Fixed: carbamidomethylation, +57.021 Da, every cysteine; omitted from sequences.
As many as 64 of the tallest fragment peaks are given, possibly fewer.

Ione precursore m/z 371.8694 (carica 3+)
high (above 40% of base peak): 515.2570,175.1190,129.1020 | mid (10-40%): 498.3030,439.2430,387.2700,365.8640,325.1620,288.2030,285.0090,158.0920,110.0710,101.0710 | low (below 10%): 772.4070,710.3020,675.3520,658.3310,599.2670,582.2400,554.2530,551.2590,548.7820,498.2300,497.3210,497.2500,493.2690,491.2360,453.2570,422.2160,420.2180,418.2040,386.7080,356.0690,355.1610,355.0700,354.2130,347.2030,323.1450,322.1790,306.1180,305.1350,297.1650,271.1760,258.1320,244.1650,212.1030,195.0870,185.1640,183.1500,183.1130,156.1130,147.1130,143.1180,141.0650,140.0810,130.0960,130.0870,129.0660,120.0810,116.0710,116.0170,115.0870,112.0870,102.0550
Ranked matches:
  QGRPCQVIR	high, 99%
Modified residues: only the fixed ones
Molecular formula: C45H80N18O13S
Cleavages seen: 7 of 8
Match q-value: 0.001
Protein: Woronin body major protein (hex-1, P87252)
Location: 49-57
Organism: Neurospora crassa
Annotation: y1 175.1190, b3-NH3 325.1620, y2 288.2030, y3 387.2700, a1 101.0710, b4 439.2430, a2 158.0920, precursor-H2O 3+ 365.8640, y4-NH3 498.3030, y8 2+ 493.2690, R-NH3 immonium 112.0870, b5-NH3 582.2400, b5 599.2670, y6 772.4070, y2-NH3 271.1760, y5-NH3 658.3310, b4-NH3 422.2160, y5 675.3520, b6-H2O 2+ 355.1610, y6 2+ 386.7080, b6-NH3 710.3020

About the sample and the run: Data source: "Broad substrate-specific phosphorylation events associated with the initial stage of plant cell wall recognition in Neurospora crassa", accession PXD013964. In terms of species, the sample is from Neurospora crassa. Sample conditions: strain: FGSC 2489; genotype: wild type; medium: Vogel's salts, pre-grown on 2% sucrose; treatment: glucomannodextrins; dose: 2 mM; time: 2 minute. The peptides come from proteins digested with trypsin. Instrument: Q Exactive.